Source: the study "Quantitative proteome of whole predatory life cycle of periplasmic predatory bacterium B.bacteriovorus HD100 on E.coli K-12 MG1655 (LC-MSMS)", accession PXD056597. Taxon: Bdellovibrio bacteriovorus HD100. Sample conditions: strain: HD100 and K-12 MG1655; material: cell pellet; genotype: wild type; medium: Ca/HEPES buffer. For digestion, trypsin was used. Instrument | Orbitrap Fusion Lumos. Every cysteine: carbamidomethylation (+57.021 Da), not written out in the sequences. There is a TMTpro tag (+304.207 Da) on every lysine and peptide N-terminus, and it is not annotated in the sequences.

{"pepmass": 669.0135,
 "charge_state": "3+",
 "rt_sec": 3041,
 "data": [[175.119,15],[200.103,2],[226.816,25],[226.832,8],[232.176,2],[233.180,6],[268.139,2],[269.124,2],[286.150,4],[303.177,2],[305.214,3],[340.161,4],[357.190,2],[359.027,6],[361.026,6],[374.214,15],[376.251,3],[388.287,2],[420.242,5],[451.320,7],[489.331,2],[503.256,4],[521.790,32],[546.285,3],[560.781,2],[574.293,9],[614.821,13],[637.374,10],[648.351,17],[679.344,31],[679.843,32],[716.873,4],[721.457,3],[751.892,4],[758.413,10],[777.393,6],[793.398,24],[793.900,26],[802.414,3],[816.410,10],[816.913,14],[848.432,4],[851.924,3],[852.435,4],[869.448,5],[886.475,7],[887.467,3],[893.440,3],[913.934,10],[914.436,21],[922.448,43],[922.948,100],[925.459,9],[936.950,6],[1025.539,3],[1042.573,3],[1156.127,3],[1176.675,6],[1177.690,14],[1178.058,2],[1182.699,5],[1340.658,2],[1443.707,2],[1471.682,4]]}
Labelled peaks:
175.12 → y1
286.15 → y2-NH3
303.18 → y2
305.21 → tag ion
357.19 → y3-NH3
374.21 → y3
420.24 → b1
503.26 → y4
521.79 → y9(2+)
574.29 → y5
614.82 → y11(2+)
648.35 → b3
679.34 → y12(2+)
679.84 → y12(2+) M+1
751.89 → b11(2+)
758.41 → y7
777.39 → b4
793.40 → y14(2+)
793.90 → y14(2+) M+1
816.41 → b12(2+)
816.91 → b12(2+) M+1
848.43 → b5
851.92 → b13(2+)
869.45 → y8-NH3
886.48 → y8
1025.54 → y9-NH3
1042.57 → y9
1340.66 → y12-NH3
Call: DLDEADRQALAEAQR [very strong]
Mods: only the fixed ones
Elemental formula: C76[13C]7H138N24[15N]2O31
Monoisotopic mass: 2004.0197 Da
Precursor error: -0.5 ppm
Protein match: Glycine zipper 2TM domain-containing protein (Bd1047, Q6MP21)
Protein positions: 72-86
Protein's organism: Bdellovibrio bacteriovorus
Stretches of unproven order: L2-D3, A9-L10